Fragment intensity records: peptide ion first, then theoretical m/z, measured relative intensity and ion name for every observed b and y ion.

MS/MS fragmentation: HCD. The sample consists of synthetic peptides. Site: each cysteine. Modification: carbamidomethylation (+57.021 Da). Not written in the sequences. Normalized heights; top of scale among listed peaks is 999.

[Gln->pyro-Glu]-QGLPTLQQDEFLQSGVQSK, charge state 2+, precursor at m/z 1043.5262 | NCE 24
147.113,20 y(1);
234.145,130 y(2);
362.203,160 y(3);
379.198,30 b(4);
461.272,20 y(4);
480.245,190 b(5);
518.293,110 y(5);
593.329,80 b(6);
605.325,250 y(6);
683.336,50 y(12)^2;
721.388,60 b(7);
733.384,180 y(7);
747.365,20 y(13)^2;
803.907,50 y(14)^2;
846.468,120 y(8);
849.446,70 b(8);
902.957,999 y(16)^2;
964.473,20 b(9);
993.536,100 y(9);
1093.516,80 b(10);
1122.579,70 y(10);
1237.606,160 y(11);
1240.584,60 b(11);
1353.668,40 b(12);
1365.664,240 y(12);
1493.723,250 y(13);
1568.759,40 b(14);
1606.807,70 y(14);
1707.855,20 y(15)

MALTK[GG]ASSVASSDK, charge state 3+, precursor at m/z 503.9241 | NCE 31
147.113,200 y(1);
175.090,649 y(3)^2;
203.085,569 b(2);
262.140,100 y(2);
303.658,40 y(6)^2;
316.169,130 b(3);
330.181,20 b(5)^2;
349.172,170 y(3);
365.699,20 b(6)^2;
417.217,80 b(4);
436.204,430 y(4);
502.266,40 b(9)^2;
507.241,999 y(5);
547.278,330 y(10)^2;
597.802,509 y(11)^2;
606.309,310 y(6);
654.344,190 y(12)^2;
659.354,40 b(5);
689.862,130 y(13)^2;
693.341,390 y(7);
730.392,50 b(6);
780.373,529 y(8);
851.411,589 y(9);
904.456,40 b(8);
1093.548,100 y(10);
1194.596,30 y(11)

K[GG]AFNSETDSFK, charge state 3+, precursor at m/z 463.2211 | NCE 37
147.113,460 y(1);
294.181,410 y(2);
299.148,20 y(5)^2;
314.182,320 b(2);
331.666,20 b(5)^2;
381.213,639 y(3);
461.251,420 b(3);
496.240,470 y(4);
575.294,160 b(4);
597.288,999 y(5);
662.326,180 b(5);
726.330,160 y(6);
791.368,20 b(6);
813.362,140 y(7);
927.405,40 y(8)

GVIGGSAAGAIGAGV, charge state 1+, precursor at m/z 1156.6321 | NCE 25
303.166,50 y(4);
327.203,20 b(4);
384.224,50 b(5);
416.250,110 y(5);
471.256,70 b(6);
487.287,40 y(6);
542.293,100 b(7);
544.309,140 y(7);
613.330,240 b(8);
615.346,220 y(8);
670.352,220 b(9);
686.383,90 y(9);
741.389,999 b(10);
773.415,30 y(10);
830.437,40 y(11);
854.473,779 b(11);
887.458,150 y(12);
911.495,250 b(12);
982.532,450 b(13);
1000.542,100 y(13);
1039.553,130 b(14)

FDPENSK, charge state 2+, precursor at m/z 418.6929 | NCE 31
147.113,50 y(1);
234.145,70 y(2);
263.103,210 b(2);
287.645,500 y(5)^2;
348.188,250 y(3);
477.230,150 y(4);
574.283,999 y(5);
689.310,80 y(6)

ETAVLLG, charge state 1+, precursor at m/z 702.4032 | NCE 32
189.123,130 y(2);
231.098,100 b(2);
302.135,999 b(3);
302.207,50 y(3);
401.203,879 b(4);
514.287,320 b(5);
627.371,40 b(6)

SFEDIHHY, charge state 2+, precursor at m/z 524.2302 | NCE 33
182.081,599 y(1);
235.108,519 b(2);
319.140,999 y(2);
364.150,40 b(3);
407.180,60 y(6)^2;
456.199,440 y(3);
479.177,100 b(4);
480.714,180 y(7)^2;
569.283,200 y(4);
684.310,529 y(5);
813.353,889 y(6);
960.421,40 y(7)

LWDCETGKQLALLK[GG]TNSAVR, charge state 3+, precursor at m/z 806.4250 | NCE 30
175.119,160 y(1);
274.187,40 y(2);
300.171,360 b(2);
345.224,50 y(3);
415.198,140 b(3);
432.257,90 y(4);
445.246,220 y(7)^2;
501.788,310 y(8)^2;
546.299,280 y(5);
558.330,180 y(9)^2;
559.750,90 b(9)^2;
575.228,30 b(4);
593.849,20 y(10)^2;
616.292,110 b(10)^2;
647.347,999 y(6);
651.811,180 b(11)^2;
708.353,90 b(12)^2;
805.319,60 b(6);
857.502,180 y(15)^2;
885.964,40 b(14)^2;
889.485,869 y(7);
922.023,110 y(16)^2;
990.435,70 b(8);
993.509,30 b(16)^2;
1002.039,300 y(17)^2;
1002.569,799 y(8);
1059.552,959 y(18)^2;
1115.653,320 y(9);
1118.494,140 b(9);
1152.592,70 y(19)^2;
1186.690,210 y(10);
1231.578,70 b(10);
1299.774,60 y(11);
1302.615,140 b(11);
1415.699,80 b(12);
1427.833,50 y(12);
1528.783,50 b(13)

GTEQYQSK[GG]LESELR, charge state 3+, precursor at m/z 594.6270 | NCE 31
159.076,200 b(2);
175.119,140 y(1);
288.119,40 b(3);
288.203,270 y(2);
373.706,30 y(6)^2;
416.178,60 b(4);
417.246,90 y(3);
494.775,150 y(7)^2;
504.278,709 y(4);
518.738,10 b(8)^2;
538.291,230 y(8)^2;
579.241,60 b(5);
602.320,40 y(9)^2;
633.320,999 y(5);
683.852,210 y(10)^2;
707.299,30 b(6);
746.404,859 y(6);
747.881,30 y(11)^2;
812.402,60 y(12)^2;
988.542,80 y(7);
1036.469,30 b(8);
1075.574,240 y(8);
1203.633,60 y(9);
1366.696,30 y(10)

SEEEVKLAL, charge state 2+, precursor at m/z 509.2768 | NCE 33
132.102,390 y(1);
203.139,180 y(2);
217.082,999 b(2);
316.223,40 y(3);
346.124,160 b(3);
444.318,430 y(4);
475.167,180 b(4);
543.386,260 y(5);
574.235,100 b(5);
672.429,140 y(6);
702.330,20 b(6);
801.472,270 y(7);
815.415,110 b(7);
886.452,80 b(8)

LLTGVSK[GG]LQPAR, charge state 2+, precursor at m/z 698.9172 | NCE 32
175.119,140 y(1);
227.175,300 b(2);
328.223,60 b(3);
343.209,679 y(3);
457.264,130 y(7)^2;
471.267,290 y(4);
484.313,40 b(5);
506.799,50 y(8)^2;
535.309,50 y(9)^2;
584.352,330 y(5);
585.833,250 y(10)^2;
642.375,70 y(11)^2;
813.483,30 b(7);
826.489,220 y(6);
913.521,999 y(7);
1012.590,150 y(8);
1054.625,60 b(9);
1069.611,500 y(9);
1170.659,869 y(10)

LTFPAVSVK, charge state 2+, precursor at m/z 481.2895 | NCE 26
147.113,20 y(1);
215.139,340 b(2);
300.689,210 y(6)^2;
333.213,60 y(3);
374.224,440 y(7)^2;
432.282,30 y(4);
503.319,70 y(5);
600.372,999 y(6);
747.440,839 y(7);
848.488,290 y(8)